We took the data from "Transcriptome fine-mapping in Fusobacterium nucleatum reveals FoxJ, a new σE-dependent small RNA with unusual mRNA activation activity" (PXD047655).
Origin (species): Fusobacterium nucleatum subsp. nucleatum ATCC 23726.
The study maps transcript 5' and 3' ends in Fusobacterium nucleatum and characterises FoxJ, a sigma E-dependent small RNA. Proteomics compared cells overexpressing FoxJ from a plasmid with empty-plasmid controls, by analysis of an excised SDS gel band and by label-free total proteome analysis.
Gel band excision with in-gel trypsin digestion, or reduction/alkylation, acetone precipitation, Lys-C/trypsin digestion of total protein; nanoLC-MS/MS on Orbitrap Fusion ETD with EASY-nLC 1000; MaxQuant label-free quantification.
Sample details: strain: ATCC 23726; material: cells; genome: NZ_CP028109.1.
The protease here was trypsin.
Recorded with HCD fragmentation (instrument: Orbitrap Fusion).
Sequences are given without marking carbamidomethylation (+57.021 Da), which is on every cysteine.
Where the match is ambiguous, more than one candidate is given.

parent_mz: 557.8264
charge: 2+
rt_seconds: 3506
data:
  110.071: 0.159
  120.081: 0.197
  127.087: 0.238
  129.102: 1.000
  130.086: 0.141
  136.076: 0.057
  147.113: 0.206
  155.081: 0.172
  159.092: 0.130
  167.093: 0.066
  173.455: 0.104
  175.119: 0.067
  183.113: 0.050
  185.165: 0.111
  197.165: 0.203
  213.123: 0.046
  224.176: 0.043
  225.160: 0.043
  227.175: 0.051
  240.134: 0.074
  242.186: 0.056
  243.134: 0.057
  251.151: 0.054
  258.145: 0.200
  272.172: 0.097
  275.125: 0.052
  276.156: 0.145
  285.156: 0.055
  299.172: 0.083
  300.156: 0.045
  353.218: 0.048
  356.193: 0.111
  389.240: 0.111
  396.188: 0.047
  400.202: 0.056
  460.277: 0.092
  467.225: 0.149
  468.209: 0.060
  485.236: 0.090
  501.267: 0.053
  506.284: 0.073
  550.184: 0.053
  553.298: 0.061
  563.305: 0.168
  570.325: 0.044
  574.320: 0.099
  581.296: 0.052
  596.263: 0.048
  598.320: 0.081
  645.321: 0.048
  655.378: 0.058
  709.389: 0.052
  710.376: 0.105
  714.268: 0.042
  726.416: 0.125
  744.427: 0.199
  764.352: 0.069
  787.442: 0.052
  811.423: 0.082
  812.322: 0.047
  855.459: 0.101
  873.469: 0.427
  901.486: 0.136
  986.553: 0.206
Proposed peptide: KIEGLNALEK (confidence 99%)
Elemental formula: C49H87N13O16
Calculated mass: 1113.6394 Da
Precursor mass error: -1.0 ppm
Intensity explained: 50%
Bond coverage: 8 of 9
Source protein: UvrABC system protein A (uvrA, D5RCJ7)
Location: 690-699
Taxon: Fusobacterium nucleatum
Neutral mass: 1113.638 Da
Fragment matches:
129.10 y1-H2O
873.47 y8
986.55 y9
147.11 y1
258.15 y2-H2O
744.43 y7
276.16 y2
130.09 y1-NH3
726.42 b7
389.24 y3
356.19 int. GLNA
855.46 y8-H2O
574.32 y5
460.28 y4
299.17 int. LNA
655.38 b6
242.19 b2
285.16 int. GLN
709.39 b7-NH3
353.22 b3-H2O
300.16 int. IEG
225.16 b2-NH3
224.18 b2-H2O